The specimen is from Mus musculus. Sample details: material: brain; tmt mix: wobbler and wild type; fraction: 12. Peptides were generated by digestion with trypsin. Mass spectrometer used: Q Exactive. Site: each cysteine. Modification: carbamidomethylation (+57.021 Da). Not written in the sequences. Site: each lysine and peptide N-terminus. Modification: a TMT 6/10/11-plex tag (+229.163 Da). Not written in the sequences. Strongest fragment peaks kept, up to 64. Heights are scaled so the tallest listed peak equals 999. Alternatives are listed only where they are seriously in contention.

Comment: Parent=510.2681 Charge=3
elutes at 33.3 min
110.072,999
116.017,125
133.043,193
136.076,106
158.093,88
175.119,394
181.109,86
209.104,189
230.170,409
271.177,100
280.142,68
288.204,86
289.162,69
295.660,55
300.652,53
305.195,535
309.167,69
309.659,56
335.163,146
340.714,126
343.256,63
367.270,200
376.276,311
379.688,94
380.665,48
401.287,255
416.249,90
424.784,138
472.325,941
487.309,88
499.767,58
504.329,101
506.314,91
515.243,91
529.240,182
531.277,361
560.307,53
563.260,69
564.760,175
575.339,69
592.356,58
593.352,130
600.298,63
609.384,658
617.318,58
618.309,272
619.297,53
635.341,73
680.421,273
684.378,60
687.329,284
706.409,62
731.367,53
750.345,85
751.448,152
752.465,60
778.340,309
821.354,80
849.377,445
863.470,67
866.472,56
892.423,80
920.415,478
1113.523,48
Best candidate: WDSCAAHAILR [99%]
Formula: C64[13C]4H106N19[15N]O18S
Precursor mass error: +0.4 ppm
Share of listed intensity explained: 71%
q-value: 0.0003
Protein: Inositol polyphosphate 1-phosphatase (Inpp1, P49442)
Measured neutral mass: 1527.782 Da
What each peak is: imm H 110.072; imm C(cam) 133.043; y(1)-NH3 158.093; y(1) 175.119; int(AH-CO) 181.109; int(AH) 209.104; intact tag 230.170; y(2)-NH3 271.177; int(AAH) 280.142; y(2) 288.204; y(5)++ 305.195; y(6)++ 340.714; y(3) 401.287; b(1) 416.249; y(4) 472.325; y(9)++ 499.767; b(7)++ 529.240; b(2) 531.277; b(8)++ 564.760; y(5)-NH3 592.356; b(3)-H2O 600.298; y(5) 609.384; b(3) 618.309; y(6) 680.421; a(4) 750.345; b(4) 778.340; b(5) 849.377; a(6) 892.423; b(6) 920.415